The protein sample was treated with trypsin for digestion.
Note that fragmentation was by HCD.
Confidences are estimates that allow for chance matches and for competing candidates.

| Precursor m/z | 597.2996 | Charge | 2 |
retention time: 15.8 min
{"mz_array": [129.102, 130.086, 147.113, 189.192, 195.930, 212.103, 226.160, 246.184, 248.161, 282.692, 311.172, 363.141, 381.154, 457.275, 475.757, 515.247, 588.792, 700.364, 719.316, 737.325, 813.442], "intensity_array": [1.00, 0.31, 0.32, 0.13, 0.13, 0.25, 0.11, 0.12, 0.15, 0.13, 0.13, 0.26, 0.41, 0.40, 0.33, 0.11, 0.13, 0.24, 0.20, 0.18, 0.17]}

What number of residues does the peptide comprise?
10 amino acid residues.

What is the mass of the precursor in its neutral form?
Taking the proton mass 1.00728 off the m/z and then multiplying by 2 gives 1192.585 Da.

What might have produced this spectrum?
1. ENHINEPNVK (confidence 0.99)

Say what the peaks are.
- 147.113: y1
- 246.184: y2
- 457.275: y4
- 700.364: y6
- 813.442: y7
- 475.757: y8²⁺
- 381.154: b3
- 737.325: b6
- 129.102: y1-H2O
- 130.086: y1-NH3
- 363.141: b3-H2O
- 719.316: b6-H2O
- 515.247: b9-H2O²⁺
- 588.792: precursor-NH3²⁺
- 212.103: internal PN
- 311.172: internal PNV

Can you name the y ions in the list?
y1, y2, y4, y6, y7 and y8.

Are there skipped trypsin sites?
No.